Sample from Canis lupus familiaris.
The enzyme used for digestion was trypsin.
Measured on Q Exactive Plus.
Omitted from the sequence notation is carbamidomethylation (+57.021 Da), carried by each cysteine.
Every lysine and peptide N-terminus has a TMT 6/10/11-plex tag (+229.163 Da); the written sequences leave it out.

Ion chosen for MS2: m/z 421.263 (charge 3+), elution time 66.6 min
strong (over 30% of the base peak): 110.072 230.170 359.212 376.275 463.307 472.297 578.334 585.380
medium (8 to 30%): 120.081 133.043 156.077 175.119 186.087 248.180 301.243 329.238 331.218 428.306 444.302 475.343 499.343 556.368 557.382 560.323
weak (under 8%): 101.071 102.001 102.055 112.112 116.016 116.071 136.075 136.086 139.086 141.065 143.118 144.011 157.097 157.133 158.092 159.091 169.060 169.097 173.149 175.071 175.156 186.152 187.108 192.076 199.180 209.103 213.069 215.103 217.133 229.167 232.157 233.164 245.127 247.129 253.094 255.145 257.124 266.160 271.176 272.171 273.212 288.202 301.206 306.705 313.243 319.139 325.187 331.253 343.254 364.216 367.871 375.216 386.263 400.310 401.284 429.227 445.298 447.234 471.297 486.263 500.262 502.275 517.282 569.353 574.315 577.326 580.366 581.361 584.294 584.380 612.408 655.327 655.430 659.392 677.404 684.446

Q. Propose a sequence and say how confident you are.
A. ELIVDSK, secure, 99%

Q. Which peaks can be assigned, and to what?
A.
102.055 → E immonium
187.108 → int. VD-CO
215.103 → int. VD
230.170 → whole tag
232.157 → y2++
331.218 → a1+
359.212 → b1+
376.275 → y1+
444.302 → a2+
445.298 → y2-H2O+
463.307 → y2+
472.297 → b2+
557.382 → a3+
560.323 → y3-H2O+
578.334 → y3+
585.380 → b3+
659.392 → y4-H2O+
677.404 → y4+
684.446 → b4+

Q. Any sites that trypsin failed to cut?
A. Missed cleavages: none.

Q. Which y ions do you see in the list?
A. y1, y2, y3 and y4.

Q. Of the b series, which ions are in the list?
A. b1, b2, b3 and b4.

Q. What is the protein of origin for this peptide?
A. Secreted phosphoprotein 1 (SPP1, A0A8C0PHC3), residues 273 to 279; it is shared, with other genes numbering 2.